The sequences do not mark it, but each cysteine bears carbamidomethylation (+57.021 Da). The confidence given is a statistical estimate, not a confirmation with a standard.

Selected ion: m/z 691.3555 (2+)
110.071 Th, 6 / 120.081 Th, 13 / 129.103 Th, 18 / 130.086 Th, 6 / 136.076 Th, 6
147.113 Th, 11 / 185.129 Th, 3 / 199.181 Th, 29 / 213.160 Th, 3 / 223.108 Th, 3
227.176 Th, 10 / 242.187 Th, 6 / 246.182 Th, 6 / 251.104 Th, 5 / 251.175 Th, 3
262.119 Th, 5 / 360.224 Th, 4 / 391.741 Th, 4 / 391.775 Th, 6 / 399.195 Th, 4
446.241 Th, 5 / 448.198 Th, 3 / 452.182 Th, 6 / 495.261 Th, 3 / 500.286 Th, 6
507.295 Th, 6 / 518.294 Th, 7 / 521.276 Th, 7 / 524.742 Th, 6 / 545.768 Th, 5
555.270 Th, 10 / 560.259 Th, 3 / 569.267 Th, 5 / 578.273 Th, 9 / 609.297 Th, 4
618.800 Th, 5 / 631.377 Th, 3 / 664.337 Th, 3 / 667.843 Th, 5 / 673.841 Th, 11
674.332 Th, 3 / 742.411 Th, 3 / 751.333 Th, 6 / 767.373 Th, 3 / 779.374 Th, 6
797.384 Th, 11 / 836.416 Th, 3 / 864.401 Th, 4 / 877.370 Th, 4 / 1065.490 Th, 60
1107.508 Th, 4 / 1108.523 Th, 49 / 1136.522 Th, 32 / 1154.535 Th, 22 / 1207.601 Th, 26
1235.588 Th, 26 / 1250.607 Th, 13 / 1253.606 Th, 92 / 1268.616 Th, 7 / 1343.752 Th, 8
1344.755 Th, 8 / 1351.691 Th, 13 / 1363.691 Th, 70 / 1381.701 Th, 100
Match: unknown
Neutral mass: 1380.696 Da

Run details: Experimental condition: organism: Treponema phagedenis; material: cell pellet. Peptides were produced with trypsin as the protease. The data come from Q Exactive.